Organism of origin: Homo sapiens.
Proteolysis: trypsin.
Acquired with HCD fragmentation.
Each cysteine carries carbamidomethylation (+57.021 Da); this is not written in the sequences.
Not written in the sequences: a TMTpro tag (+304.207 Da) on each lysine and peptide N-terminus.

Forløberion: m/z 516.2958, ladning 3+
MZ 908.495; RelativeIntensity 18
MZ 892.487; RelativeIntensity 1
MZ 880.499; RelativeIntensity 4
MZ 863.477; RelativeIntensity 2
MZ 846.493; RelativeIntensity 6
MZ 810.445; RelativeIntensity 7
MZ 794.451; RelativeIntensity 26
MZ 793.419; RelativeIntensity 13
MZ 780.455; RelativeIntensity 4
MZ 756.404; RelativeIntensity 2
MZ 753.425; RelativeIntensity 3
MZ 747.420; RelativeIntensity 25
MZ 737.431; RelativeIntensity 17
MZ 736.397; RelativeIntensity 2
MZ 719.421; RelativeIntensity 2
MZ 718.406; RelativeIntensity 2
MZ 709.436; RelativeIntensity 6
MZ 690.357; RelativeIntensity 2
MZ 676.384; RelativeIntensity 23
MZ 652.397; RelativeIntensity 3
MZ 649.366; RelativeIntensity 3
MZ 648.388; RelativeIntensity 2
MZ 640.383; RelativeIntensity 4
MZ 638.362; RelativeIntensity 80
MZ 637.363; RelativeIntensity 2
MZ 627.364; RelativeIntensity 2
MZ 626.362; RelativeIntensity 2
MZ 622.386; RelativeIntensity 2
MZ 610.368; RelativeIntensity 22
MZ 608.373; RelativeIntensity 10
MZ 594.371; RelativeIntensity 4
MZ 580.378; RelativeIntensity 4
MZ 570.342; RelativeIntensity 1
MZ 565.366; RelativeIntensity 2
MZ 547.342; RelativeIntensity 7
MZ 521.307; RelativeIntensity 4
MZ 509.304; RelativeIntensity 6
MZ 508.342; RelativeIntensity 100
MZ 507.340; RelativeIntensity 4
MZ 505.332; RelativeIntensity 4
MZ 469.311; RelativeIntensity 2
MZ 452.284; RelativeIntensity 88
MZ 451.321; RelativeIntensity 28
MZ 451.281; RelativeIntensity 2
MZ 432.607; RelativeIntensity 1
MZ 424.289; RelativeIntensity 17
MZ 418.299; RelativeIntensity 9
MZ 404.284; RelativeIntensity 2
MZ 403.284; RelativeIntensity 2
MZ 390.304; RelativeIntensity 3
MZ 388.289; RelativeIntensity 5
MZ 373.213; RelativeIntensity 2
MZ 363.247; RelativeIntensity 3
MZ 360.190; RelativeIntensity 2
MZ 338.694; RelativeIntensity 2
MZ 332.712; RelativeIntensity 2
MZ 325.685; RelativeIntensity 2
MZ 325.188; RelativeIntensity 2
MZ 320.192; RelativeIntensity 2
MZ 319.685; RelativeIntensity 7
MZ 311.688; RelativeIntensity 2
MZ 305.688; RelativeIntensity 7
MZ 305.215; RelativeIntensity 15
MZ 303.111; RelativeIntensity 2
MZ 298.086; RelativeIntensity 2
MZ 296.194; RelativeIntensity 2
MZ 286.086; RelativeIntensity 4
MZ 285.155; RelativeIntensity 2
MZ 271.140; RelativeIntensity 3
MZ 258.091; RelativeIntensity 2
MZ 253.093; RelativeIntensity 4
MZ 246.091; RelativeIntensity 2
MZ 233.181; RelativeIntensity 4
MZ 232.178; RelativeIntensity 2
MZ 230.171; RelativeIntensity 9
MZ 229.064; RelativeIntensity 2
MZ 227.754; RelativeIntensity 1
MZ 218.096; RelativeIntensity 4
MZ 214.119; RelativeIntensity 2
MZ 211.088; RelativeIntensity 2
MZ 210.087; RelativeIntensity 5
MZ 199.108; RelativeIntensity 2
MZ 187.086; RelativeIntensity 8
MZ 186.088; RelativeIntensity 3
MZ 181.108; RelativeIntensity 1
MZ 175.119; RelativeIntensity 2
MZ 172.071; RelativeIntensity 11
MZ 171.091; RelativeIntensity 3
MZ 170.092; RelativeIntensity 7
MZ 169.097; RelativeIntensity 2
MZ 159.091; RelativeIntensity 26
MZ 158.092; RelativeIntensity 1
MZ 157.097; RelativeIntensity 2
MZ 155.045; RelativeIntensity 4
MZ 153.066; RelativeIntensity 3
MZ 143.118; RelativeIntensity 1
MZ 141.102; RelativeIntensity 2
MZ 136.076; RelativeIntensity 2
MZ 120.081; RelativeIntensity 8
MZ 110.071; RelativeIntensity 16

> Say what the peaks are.
451.321 → y1+ +K
508.342 → y2+ +G
320.192 → y3++ +M
753.425 → y4+ +N
810.445 → y5+ +G
452.284 → b1+ +F
638.362 → b2+ +W
737.431 → b3+ +V
794.451 → b4+ +G
908.495 → b5+ +N
736.397 → y4-NH3+
793.419 → y5-NH3+
892.487 → y6-NH3+
719.421 → b3-H2O+
424.289 → a1+
610.368 → a2+
709.436 → a3+
880.499 → a5+
157.097 → int VG
172.071 → int GN
218.096 → int NM-CO
246.091 → int NM
271.140 → int VGN
303.111 → int GNM
120.081 → F immonium
159.091 → W immonium
305.215 → tag ion

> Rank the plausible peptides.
{"FWVGNMGK": "firm, 99%"}